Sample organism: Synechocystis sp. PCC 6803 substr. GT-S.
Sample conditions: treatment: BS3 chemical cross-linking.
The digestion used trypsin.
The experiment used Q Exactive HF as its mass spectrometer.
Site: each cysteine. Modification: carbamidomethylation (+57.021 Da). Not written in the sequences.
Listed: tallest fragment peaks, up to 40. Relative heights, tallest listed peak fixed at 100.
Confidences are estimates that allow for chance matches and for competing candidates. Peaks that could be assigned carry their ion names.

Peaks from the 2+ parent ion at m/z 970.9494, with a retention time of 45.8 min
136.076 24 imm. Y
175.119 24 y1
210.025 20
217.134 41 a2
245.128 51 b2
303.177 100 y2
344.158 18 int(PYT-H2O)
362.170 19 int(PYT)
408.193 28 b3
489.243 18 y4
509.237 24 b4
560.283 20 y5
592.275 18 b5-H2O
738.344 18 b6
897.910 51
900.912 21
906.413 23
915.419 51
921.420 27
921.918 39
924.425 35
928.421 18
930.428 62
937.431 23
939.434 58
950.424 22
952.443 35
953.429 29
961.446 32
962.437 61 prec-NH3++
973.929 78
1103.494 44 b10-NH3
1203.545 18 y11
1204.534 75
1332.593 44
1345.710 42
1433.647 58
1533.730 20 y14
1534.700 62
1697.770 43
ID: FPYTTQT(-h2o)QGNNFAADQR
Estimated confidence: 0.75
Not ruled out: FPYTT(-h2o)QTQGNNFAADQR, probability 0.05; something unlisted, probability 0.20
Source protein: C-phycocyanin alpha subunit (cpcA, Q54715); Location: 63-79